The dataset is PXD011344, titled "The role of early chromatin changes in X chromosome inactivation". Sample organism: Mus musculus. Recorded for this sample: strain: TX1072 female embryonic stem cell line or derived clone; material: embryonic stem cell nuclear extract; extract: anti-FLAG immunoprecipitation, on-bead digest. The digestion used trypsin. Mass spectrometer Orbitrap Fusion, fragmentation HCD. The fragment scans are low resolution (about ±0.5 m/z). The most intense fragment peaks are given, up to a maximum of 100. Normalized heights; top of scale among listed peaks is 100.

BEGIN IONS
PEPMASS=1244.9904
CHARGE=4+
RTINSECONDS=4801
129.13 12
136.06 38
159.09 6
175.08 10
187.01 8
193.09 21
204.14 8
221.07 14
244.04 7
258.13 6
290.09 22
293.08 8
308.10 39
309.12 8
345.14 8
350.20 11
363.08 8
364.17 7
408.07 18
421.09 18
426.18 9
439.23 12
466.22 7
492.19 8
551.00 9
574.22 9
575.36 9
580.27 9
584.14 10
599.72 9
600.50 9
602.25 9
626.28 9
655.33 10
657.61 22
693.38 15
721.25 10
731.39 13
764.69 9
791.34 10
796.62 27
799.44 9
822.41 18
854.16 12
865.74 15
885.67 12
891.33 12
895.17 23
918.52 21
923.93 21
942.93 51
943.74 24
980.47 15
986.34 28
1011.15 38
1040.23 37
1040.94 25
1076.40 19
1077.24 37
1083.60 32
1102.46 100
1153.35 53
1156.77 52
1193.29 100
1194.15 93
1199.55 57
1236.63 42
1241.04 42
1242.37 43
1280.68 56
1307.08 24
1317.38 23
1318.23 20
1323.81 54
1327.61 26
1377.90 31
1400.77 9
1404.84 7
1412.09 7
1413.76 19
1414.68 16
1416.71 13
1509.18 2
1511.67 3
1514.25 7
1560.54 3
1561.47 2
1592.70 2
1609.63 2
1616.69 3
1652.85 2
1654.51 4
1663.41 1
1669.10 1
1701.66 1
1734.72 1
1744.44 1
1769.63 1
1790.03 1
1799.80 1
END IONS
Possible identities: {"GYSMYEDYENEQYGEYEGDEEEDMGKEDYDDFTKELNQYR via the M+1 peak": "50%", "GYSMYEDYEN[Deamidated]EQYGEYEGDEEEDMGKEDYDDFTKELNQYR": "15%", "GYSMYEDYENEQ[Deamidated]YGEYEGDEEEDMGKEDYDDFTKELNQYR": "15%", "other": "20%"}
From protein: Zinc finger CCCH domain-containing protein 4 (Zc3h4, Q6ZPZ3) | Taxon: Mus musculus
Labelled peaks for the first candidate: 136.06 immonium Y, 175.08 y1, 193.09 a2, 204.14 b2-NH3, 221.07 b2, 290.09 b3-H2O, 308.10 b3, 421.09 b4-H2O, 439.23 b4, 466.22 y3, 574.22 a5, 580.27 y4, 584.14 b5-H2O, 599.72 y9^2+, 602.25 b5, 657.61 y10^2+, 693.38 y5, 731.39 b6, 796.62 y12^2+, 822.41 y6, 854.16 y13^2+, 885.67 y21^3+, 918.52 y14^2+, 923.93 y22^3+, 942.93 y23^3+, 1011.15 y16^2+, 1040.23 y25^3+, 1083.60 y26^3+, 1102.46 y27^3+, 1156.77 y28^3+, 1199.55 y29^3+, 1242.37 y30^3+, 1280.68 y31^3+, 1327.61 y21^2+, 1377.90 y33^3+, 1413.76 y23^2+, 1654.51 b13-H2O